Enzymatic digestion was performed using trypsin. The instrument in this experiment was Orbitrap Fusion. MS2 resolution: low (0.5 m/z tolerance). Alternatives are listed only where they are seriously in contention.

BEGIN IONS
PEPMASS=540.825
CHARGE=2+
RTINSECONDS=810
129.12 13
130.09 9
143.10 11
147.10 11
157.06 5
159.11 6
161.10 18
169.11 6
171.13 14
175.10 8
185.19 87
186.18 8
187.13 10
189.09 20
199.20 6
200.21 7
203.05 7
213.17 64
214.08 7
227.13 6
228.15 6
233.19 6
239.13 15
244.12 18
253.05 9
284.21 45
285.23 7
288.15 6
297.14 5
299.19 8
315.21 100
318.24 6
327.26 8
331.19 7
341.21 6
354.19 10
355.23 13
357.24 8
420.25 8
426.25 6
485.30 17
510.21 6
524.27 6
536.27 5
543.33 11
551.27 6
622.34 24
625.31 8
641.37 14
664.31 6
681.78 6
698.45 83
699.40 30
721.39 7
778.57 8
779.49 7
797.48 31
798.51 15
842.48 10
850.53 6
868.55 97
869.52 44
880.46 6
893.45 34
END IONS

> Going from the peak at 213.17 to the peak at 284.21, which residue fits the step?
Observed difference: 71.04. Matching residue: alanine (A). Residue mass: 71.04.

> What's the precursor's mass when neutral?
It is 1079.635 Da, since (m/z − 1.00728) × 2 gives that value.

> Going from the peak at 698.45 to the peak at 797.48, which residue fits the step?
Between the peaks lies a gap of 99.03, matching valine (V), for which the residue mass is 99.07.

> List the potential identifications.
VIAVGVGPGSPK (0.99)

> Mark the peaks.
y1-H2O: 129.12
y1: 147.10
a2: 185.19
b2: 213.17
y2-NH3: 227.13
y2: 244.12
b3: 284.21
y3: 331.19
a4: 355.23
y5: 485.30
y6-H2O: 524.27
y7: 641.37
y8: 698.45
y8 isotope: 699.40
y9: 797.48
y9 isotope: 798.51
y10-H2O: 850.53
y10: 868.55
y10 isotope: 869.52

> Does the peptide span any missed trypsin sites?
No missed cleavages.

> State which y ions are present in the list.
y1, y2, y3, y5, y7, y8, y9 and y10.